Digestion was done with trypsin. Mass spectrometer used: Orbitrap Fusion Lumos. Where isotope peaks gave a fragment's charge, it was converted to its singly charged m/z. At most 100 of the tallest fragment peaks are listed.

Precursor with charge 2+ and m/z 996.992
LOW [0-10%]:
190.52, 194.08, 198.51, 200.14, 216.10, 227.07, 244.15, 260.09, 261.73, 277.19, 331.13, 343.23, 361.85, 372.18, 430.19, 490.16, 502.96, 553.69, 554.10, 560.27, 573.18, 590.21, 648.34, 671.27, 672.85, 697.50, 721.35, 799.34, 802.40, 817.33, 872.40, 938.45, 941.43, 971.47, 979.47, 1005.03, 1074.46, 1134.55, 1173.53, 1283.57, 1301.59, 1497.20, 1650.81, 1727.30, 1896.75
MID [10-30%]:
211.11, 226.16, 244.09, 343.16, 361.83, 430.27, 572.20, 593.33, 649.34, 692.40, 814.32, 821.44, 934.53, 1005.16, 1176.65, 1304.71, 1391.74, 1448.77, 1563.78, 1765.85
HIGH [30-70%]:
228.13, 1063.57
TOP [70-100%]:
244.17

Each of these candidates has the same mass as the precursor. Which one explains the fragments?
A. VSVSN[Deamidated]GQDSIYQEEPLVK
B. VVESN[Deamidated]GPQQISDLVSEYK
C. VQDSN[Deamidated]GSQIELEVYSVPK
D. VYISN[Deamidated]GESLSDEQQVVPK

Candidate C: VQDSN[Deamidated]GSQIELEVYSVPK. The matched b and y ions number 0 for A, 0 for B, 20 for C and 2 for D.

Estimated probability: 99%
Interpreted peaks: 200.14 (a2+), 211.11 (b2-NH3+), 216.10 (SQ internal), 226.16 (y2-H2O+), 228.13 (b2+), 244.09 (QD internal), 244.17 (y2+), 260.09 (SN[Deamidated]G internal), 331.13 (QDS internal), 343.16 (b3+), 343.23 (y3+), 372.18 (ELE internal), 430.19 (b4+), 430.27 (y4+), 593.33 (y5+), 671.27 (b7-H2O+), 692.40 (y6+), 817.33 (b8+), 821.44 (y7+), 934.53 (y8+), 938.45 (y17-H2O++), 1063.57 (y9+), 1176.65 (y10+), 1283.57 (b12-H2O+), 1301.59 (b12+), 1304.71 (y11+), 1391.74 (y12+), 1448.77 (y13+), 1563.78 (y14+), 1650.81 (y15+), 1765.85 (y16+)